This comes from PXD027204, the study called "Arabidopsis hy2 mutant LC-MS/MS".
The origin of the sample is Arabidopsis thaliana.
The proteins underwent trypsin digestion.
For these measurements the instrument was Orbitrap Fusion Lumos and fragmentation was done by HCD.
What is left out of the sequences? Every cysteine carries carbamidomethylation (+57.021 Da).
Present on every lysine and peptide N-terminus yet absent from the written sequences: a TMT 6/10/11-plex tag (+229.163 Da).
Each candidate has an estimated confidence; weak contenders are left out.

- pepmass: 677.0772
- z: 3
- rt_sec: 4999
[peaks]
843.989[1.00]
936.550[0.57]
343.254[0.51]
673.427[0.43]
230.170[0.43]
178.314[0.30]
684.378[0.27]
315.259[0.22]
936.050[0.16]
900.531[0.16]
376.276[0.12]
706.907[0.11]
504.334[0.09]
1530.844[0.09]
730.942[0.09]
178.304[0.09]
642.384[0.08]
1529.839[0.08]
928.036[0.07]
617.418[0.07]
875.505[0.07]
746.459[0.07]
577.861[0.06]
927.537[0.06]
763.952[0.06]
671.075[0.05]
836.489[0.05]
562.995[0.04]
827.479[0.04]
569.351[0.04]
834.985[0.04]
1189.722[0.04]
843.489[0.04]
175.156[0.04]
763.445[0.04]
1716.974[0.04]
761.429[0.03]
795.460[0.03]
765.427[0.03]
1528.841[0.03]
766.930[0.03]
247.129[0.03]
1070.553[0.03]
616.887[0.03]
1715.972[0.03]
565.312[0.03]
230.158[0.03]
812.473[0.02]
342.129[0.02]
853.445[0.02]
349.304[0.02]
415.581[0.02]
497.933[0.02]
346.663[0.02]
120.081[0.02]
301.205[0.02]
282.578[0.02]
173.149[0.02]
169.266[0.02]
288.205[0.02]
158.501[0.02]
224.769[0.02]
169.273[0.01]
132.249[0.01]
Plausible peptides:
* LPEDIKEEIQK - 0.99
Mods: only the fixed ones | Precursor mass error: +1.1 ppm | Explained intensity: 63% | Cleavages seen: 10 of 10 | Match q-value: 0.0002 | Neutral mass: 2028.210 Da | Order not shown by the fragments: none
Annotation:
230.170: cleaved tag
315.259: a1
342.129: internal PED
343.254: b1
376.276: y1
504.334: y2
562.995: y10+++
569.351: b3
577.861: b6++
616.887: y6++
617.418: y3
642.384: b7++
671.075: precursor-H2O+++
673.427: y7++
684.378: b4
706.907: b8++
730.942: y8++
746.459: y4
763.445: b9++
763.952: b9++ M+1
795.460: y9++
812.473: internal PEDIK
827.479: b10++
834.985: y10-H2O++
843.989: y10++
875.505: y5